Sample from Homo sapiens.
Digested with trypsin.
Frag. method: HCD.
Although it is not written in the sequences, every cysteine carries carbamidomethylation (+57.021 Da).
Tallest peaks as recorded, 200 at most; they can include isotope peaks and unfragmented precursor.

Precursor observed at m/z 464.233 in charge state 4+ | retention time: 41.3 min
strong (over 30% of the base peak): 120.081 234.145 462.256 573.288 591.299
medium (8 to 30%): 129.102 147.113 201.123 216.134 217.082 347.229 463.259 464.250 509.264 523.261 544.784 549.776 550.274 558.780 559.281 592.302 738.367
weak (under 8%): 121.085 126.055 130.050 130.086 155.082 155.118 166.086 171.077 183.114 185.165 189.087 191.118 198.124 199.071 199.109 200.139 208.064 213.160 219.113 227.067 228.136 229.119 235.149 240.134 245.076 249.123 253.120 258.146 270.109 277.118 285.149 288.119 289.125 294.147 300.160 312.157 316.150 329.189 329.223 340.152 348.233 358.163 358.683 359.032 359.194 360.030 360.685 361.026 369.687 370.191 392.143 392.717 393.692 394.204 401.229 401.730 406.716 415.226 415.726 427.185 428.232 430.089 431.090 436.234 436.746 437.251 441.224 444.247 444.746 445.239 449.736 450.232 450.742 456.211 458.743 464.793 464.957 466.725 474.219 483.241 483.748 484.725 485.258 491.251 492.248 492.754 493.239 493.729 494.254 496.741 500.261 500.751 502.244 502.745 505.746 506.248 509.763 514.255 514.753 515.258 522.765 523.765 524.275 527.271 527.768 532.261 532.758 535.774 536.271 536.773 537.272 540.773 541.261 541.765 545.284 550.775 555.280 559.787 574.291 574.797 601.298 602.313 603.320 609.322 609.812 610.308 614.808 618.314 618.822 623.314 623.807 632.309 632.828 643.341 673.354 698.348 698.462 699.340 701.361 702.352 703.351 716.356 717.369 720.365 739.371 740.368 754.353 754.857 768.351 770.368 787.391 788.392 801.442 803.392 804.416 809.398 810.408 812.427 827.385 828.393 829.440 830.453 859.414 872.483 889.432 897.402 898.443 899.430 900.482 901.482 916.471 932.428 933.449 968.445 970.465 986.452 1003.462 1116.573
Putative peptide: KETDKNISEAFEDLSK
Confidence: 0.99
Formula: C79H128N20O31 | Calculated monoisotopic mass: 1852.9054 Da | Matched intensity: 72% | Backbone bonds with an ion: 14 of 15 | Protein: Vacuolar protein-sorting-associated protein 36 (VPS36, Q86VN1) | Residues: 168-183 | Precursor neutral mass: 1852.903 Da
Identified fragments:
- 120.081: imm F
- 121.085: imm F isotope
- 129.102: y1-H2O
- 130.086: y1-NH3
- 147.113: y1
- 183.114: int. IS-H2O
- 189.087: int. TD-CO
- 191.118: int. AF-CO
- 199.071: int. TD-H2O
- 200.139: int. NI-CO
- 201.123: int. IS
- 216.134: y2-H2O
- 217.082: int. TD
- 219.113: int. AF
- 227.067: int. ED-H2O
- 228.136: int. NI
- 229.119: int. DL
- 234.145: y2
- 235.149: y2 isotope
- 240.134: b2-H2O
- 245.076: int. ED
- 249.123: int. FE-CO
- 258.146: b2
- 270.109: int. SEA-H2O
- 277.118: int. FE
- 288.119: int. SEA
- 289.125: int. SEA isotope
- 316.150: int. DLS
- 340.152: int. EDL-H2O
- 347.229: y3
- 348.233: y3 isotope
- 358.163: int. EDL
- 358.683: b6 2+
- 359.194: b3
- 360.685: y6-H2O 2+
- 369.687: y6 2+
- 370.191: y6 2+ isotope
- 392.143: int. FED
- 406.716: b7-NH3 2+
- 415.226: b7 2+
- 415.726: b7 2+ isotope
- 444.247: y4-H2O
- 449.736: b8-H2O 2+
- 456.211: b4-H2O
- 458.743: b8 2+
- 462.256: y4
- 463.259: y4 isotope
- 474.219: b4
- 514.255: b9-H2O 2+
- 514.753: b9-H2O 2+ isotope
- 515.258: b9-H2O 2+ 2nd isotope
- 523.261: b9 2+
- 523.765: b9 2+ isotope
- 549.776: b10-H2O 2+
- 550.274: b10-H2O 2+ isotope
- 550.775: b10-H2O 2+ 2nd isotope
- 558.780: b10 2+
- 559.281: b10 2+ isotope
- 559.787: b10 2+ 2nd isotope
- 573.288: y5-H2O
- 574.291: y5-H2O isotope
- 591.299: y5
- 592.302: y5 isotope
- 602.313: b5
- 603.320: b5 isotope
- 623.314: b11-H2O 2+
- 623.807: b11-NH3 2+
- 632.309: b11 2+
- 698.348: b6-H2O
- 716.356: b6
- 738.367: y6
- 739.371: y6 isotope
- 740.368: y6 2nd isotope
- 754.353: b13 2+
- 754.857: b13 2+ isotope
- 801.442: a7
- 809.398: y7
- 810.408: y7 isotope
- 829.440: b7
- 916.471: b8